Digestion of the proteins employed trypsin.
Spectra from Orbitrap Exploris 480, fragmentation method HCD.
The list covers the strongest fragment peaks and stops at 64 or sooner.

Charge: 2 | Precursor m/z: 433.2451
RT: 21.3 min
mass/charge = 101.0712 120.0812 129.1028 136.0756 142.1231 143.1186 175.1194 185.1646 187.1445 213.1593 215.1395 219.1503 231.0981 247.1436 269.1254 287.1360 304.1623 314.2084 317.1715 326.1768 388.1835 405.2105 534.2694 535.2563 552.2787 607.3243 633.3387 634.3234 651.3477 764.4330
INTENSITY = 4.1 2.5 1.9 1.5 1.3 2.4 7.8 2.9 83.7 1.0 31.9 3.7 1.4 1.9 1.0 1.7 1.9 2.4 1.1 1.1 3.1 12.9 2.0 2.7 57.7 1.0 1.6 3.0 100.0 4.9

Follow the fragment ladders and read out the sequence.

The 2+ precursor at m/z 433.2451 corresponds to a neutral mass of 864.476 Da.

y-ion series, C-terminus onward, starting at 19.018 (water plus a proton):
y1 175.1194: +156.1016 = R
y2 304.1623: +129.0429 = E
y3 405.2105: +101.0482 = T
y4 552.2787: +147.0682 = F
y5 651.3477: +99.0690 = V
y6 764.4330: +113.0853 = L/I
Last y ion to whole peptide (MH+): 101.05 = T

The b series is read from the N-terminus and starts from a proton (1.007):
b2 215.1395: +214.1322 = a gap, perhaps L/I + T
b3 314.2084: +99.0689 = V

Peptide: TLVFTER | calculated mass: 864.471 Da. The mass differences alone cannot distinguish L from I.

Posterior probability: 99%
Identified fragments: y1 +R (175.1194); y2 +E (304.1623); y3 +T (405.2105); y4 +F (552.2787); y5 +V (651.3477); y5 2+ (326.1768); y6 +L (764.4330); b2 +TL (215.1395); b3 +V (314.2084); y2-NH3 (287.1360); y3-NH3 (388.1835); y4-H2O (534.2694); y4-NH3 (535.2563); y5-H2O (633.3387); y5-NH3 (634.3234); y5-H2O 2+ (317.1715); a2 (187.1445); int. LV-CO (185.1646); int. LV (213.1593); int. VF-CO (219.1503); int. TE (231.0981); int. VF (247.1436); Imm-F (120.0812)